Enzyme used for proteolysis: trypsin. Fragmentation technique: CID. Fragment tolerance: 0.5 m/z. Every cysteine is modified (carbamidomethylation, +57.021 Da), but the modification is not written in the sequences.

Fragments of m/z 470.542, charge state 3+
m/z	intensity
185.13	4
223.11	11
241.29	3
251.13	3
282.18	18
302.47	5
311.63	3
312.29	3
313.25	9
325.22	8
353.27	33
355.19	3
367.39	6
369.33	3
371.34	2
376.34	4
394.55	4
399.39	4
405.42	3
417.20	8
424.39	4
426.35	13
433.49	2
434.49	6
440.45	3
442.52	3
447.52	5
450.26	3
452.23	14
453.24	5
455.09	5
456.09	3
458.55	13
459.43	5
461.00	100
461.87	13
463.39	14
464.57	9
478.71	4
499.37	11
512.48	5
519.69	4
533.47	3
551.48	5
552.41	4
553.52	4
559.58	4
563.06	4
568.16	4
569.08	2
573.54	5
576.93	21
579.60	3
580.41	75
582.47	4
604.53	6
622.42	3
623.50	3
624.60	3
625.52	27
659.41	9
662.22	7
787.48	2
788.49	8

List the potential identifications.
CPNIHECWGAR(+10.01) - confident

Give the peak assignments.
* 625.52 = y10(2+)
* 576.93 = y9(2+)
* 463.39 = y7(2+)
* 499.37 = y4
* 659.41 = y5
* 313.25 = y3
* 788.49 = y6
* 185.13 = y1
* 622.42 = b5

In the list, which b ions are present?
b5.

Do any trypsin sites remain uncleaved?
It has none.

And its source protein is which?
Lipoyl synthase (lipA, A6QFD6), residues 46 to 56.

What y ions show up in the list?
y1, y3, y4, y5, y6, y7, y9 and y10.